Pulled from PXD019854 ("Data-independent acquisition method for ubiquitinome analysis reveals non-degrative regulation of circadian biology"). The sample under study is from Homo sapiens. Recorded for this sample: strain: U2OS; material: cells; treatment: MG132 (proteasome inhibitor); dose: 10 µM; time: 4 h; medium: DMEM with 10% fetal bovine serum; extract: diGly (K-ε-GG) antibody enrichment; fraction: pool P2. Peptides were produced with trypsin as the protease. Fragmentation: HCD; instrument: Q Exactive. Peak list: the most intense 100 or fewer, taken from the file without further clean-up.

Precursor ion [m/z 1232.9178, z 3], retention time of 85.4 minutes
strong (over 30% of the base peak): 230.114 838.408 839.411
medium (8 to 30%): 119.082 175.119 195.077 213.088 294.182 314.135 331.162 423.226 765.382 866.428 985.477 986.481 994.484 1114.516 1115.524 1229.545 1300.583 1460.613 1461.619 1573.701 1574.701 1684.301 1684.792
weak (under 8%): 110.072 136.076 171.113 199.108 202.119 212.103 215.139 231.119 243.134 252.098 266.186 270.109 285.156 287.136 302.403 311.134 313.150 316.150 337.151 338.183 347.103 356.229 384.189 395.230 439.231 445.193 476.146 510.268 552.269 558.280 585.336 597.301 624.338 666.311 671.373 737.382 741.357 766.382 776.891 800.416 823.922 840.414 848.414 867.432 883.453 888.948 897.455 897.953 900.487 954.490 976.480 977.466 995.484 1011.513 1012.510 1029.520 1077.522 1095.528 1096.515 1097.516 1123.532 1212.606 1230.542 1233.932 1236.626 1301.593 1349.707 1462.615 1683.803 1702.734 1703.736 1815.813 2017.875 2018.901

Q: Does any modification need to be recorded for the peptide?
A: Yes, the peptide has a diglycine remnant of ubiquitin on K13 and carbamidomethylation on C20.

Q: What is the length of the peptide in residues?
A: 32 residues in total.

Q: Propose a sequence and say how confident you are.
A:
  TQTPPVEENVTQK(+114.04)ISDLEIC(+57.02)ADEFPGSSATYR | high, 99%

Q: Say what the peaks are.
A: y1+ 175.119, y2+ 338.183, y3+ 439.231, y4+ 510.268, y5+ 597.301, y7+ 741.357, y8+ 838.408, y9+ 985.477, y10+ 1114.516, y11+ 1229.545, y12+ 1300.583, y13+ 1460.613, y14+ 1573.701, y15+ 1702.734, y16+ 1815.813, y18+ 2017.875, y29++ 1683.803, b2+ 230.114, b3+ 331.162, b6+ 624.338, b10+ 1095.528, y10-H2O+ 1096.515, b2-H2O+ 212.103, b2-NH3+ 213.088, b3-H2O+ 313.150, b3-NH3+ 314.135, b10-H2O+ 1077.522, a2+ 202.119, int. TP-CO 171.113, int. TP 199.108, int. LE-CO 215.139, int. LE 243.134, int. PPV 294.182, int. ISD 316.150, int. C(+57.02)AD 347.103, int. K(+114.04)I 356.229, int. TPPV 395.230, int. PPVE 423.226, int. SDLE 445.193, int. C(+57.02)ADE 476.146, int. PPVEE 552.269, int. TQK(+114.04)I 585.336, int. PPVEEN 666.311, imm(Y) 136.076, b2+ iso1 231.119, y8+ iso1 839.411, y8+ iso2 840.414, y9+ iso1 986.481, y10-H2O+ iso1 1097.516, y10+ iso1 1115.524, y11+ iso1 1230.542, y12+ iso1 1301.593, y13+ iso1 1461.619, y13+ iso2 1462.615, y14+ iso1 1574.701, y29++ iso1 1684.301, y29++ iso2 1684.792, y15+ iso1 1703.736

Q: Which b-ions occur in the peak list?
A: b2, b3, b6 and b10.